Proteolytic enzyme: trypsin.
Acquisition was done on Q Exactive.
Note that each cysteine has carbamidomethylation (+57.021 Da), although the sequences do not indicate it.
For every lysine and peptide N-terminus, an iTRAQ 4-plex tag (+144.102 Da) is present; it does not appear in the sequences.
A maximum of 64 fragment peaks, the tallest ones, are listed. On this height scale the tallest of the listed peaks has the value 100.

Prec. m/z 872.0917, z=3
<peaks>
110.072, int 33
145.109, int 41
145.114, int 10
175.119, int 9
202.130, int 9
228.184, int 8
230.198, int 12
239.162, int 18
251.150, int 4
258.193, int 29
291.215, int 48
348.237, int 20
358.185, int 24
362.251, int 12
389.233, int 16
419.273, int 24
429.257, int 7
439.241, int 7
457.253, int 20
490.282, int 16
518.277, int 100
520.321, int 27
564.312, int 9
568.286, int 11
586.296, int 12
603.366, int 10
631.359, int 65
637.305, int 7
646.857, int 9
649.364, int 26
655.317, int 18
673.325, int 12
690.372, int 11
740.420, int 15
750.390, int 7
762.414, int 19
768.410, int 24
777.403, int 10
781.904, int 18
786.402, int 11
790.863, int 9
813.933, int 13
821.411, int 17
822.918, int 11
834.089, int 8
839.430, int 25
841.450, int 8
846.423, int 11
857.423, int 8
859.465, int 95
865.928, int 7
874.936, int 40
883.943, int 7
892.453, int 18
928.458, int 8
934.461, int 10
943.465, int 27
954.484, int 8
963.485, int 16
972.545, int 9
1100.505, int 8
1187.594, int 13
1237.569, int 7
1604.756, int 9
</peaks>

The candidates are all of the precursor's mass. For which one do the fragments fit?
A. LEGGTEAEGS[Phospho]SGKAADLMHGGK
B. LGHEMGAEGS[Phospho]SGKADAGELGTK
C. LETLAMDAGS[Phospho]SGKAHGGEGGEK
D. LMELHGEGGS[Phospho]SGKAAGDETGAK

The answer is D, LMELHGEGGS[Phospho]SGKAAGDETGAK.

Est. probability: 0.85
Other candidates: LMELHGEGGSS[Phospho]GKAAGDETGAK [0.15]
Interpreted peaks for the leading candidate: 518.28 -> b3; 631.36 -> b4; 291.22 -> y1; 145.11 -> cleaved tag; 874.94 -> y17-H3PO4++; 110.07 -> immonium H; 258.19 -> b1; 520.32 -> y4; 943.47 -> y18-H3PO4++; 649.36 -> y5; 839.43 -> prec-H3PO4+++; 419.27 -> y3; 781.90 -> y15-H3PO4++; 892.45 -> y8; 821.41 -> y7; 490.28 -> a3; 389.23 -> b2; 963.49 -> y9; 230.20 -> a1; 362.25 -> y2; 846.42 -> y16-H3PO4++; 690.37 -> y12++; 777.40 -> b13-H3PO4++; 934.46 -> b17-H3PO4++; 603.37 -> a4; 646.86 -> y11++; 954.48 -> b7; 251.15 -> internal LH